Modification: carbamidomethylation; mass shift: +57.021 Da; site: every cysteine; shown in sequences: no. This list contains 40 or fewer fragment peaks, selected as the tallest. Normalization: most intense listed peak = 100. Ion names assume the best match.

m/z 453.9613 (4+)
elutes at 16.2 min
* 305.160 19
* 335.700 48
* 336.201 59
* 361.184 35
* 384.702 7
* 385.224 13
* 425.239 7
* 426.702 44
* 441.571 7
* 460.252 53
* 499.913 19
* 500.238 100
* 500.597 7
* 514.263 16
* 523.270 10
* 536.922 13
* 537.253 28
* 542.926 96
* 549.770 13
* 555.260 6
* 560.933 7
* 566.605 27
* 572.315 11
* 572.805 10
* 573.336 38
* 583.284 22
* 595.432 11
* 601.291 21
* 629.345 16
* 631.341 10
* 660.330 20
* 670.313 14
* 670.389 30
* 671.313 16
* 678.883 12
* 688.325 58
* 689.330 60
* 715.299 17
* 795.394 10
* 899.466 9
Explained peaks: 305.160 (y4²⁺), 426.702 (y6²⁺), 500.238 (y7²⁺), 549.770 (y8²⁺), 671.313 (y10²⁺), 499.913 (y11³⁺), 542.926 (y12³⁺), 566.605 (y13³⁺), 715.299 (b6)
Peptide call: DAERENVFNEYRDR
Confidence: 99%
Chemical formula: C75H113N25O28
Calculated mass: 1811.8187 Da
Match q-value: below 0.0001
Protein: Transcription termination/antitermination protein NusA (nusA, Q1DAM8)
Residues the ladder does not order: E5-N6, N9-E10, Y11-R14
Probable second peptide in the scan: RIDESSPLVDAR (3+), giving 361.184 (y3), 460.252 (y4), 514.263 (b4), 573.336 (y5), 601.291 (b5), 670.389 (y6), 688.325 (b6)

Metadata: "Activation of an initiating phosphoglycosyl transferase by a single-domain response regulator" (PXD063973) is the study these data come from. Sample origin: Myxococcus xanthus DK 1622. Recorded for this sample: strain: DK1622 background; material: cells. The protein sample was treated with trypsin for digestion. The instrument was Orbitrap Exploris 480, and the fragmentation method was HCD.